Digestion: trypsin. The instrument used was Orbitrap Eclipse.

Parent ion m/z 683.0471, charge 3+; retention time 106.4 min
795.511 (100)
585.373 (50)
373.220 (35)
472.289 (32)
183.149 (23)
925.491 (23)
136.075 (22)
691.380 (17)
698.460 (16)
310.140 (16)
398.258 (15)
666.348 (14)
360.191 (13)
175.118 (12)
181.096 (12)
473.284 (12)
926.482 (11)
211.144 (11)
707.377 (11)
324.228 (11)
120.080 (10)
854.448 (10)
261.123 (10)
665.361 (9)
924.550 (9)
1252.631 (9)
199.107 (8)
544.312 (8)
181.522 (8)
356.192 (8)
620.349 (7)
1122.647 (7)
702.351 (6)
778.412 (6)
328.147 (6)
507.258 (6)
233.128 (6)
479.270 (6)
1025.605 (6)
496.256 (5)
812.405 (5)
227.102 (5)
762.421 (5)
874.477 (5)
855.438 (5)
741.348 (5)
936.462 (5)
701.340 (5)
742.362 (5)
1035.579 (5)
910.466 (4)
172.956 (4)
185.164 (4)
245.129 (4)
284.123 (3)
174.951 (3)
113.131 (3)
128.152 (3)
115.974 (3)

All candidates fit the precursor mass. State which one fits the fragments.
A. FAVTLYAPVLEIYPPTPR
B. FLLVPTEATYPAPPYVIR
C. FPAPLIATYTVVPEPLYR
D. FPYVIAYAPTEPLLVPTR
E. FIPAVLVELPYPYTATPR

The answer is D. How many b and y ions match? 2 for A, 1 for B, 2 for C, 17 for D and 2 for E.

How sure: almost certain, 99%
Ion assignments: [(120.080, "imm F"), (136.075, "imm Y"), (175.118, "y(1)"), (181.096, "internal PT-H2O"), (183.149, "internal PL-CO"), (199.107, "internal PT"), (211.144, "internal PL"), (227.102, "internal EP"), (233.128, "internal PY-CO"), (245.129, "b(2)"), (261.123, "internal PY"), (324.228, "internal PLL"), (356.192, "y(3)-NH3"), (360.191, "internal PYV"), (373.220, "y(3)"), (398.258, "y(7)++"), (472.289, "y(4)"), (507.258, "b(4)"), (544.312, "internal PYVIA"), (585.373, "y(5)"), (620.349, "b(5)"), (691.380, "b(6)"), (698.460, "y(6)"), (707.377, "internal PYVIAY"), (762.421, "y(14)-NH3++"), (795.511, "y(7)"), (854.448, "b(7)"), (924.550, "y(8)"), (925.491, "b(8)"), (1025.605, "y(9)"), (1122.647, "y(10)"), (1252.631, "b(11)")]